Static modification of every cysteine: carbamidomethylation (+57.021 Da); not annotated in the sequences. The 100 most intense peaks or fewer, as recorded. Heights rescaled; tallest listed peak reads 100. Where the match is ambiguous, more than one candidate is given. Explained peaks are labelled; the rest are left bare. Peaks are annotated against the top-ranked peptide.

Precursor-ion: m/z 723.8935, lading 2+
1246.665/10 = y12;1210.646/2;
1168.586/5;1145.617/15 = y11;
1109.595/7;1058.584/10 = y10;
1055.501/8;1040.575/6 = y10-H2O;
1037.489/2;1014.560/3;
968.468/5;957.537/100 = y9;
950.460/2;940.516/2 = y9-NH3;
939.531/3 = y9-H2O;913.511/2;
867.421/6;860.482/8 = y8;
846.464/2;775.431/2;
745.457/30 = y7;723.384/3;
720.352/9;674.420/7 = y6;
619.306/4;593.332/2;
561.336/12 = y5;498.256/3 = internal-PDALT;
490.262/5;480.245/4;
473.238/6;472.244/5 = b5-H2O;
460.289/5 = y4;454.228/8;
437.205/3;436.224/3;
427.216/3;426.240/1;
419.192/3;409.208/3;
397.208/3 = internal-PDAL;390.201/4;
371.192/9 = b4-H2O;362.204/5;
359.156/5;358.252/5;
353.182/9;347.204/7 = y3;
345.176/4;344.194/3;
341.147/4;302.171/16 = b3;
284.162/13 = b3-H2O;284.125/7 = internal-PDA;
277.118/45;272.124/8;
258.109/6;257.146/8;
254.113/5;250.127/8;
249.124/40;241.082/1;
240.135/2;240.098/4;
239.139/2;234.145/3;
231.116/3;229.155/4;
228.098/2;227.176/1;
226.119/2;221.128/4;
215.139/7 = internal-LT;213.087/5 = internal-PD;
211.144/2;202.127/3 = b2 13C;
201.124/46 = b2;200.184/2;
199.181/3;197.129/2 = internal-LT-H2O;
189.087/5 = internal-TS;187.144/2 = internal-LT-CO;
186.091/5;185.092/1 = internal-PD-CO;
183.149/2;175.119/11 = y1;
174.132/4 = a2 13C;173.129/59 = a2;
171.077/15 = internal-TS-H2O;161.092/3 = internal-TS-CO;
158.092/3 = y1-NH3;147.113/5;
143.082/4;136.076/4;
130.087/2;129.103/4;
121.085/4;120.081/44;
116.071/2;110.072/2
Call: SLTSTPDALTIATR
P(correct): 0.99
Molecular formula: C61H107N17O23; Calculated mass: 1445.7726 Da; Matched intensity: 54%; Cleavages seen: 11 of 13; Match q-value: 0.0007; Neutral mass: 1445.772 Da

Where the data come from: The study's record names Spodoptera frugiperda and Trichoplusia ni. Experimental condition: strain: Sf21; material: cells; extract: tryptic peptides, high pH reversed-phase prefractionated; method: MaxQuant Andromeda peak list, HCD FTMS. Proteins were subjected to digestion with trypsin. Fragments with a clear isotope pattern were recalculated as singly charged ions.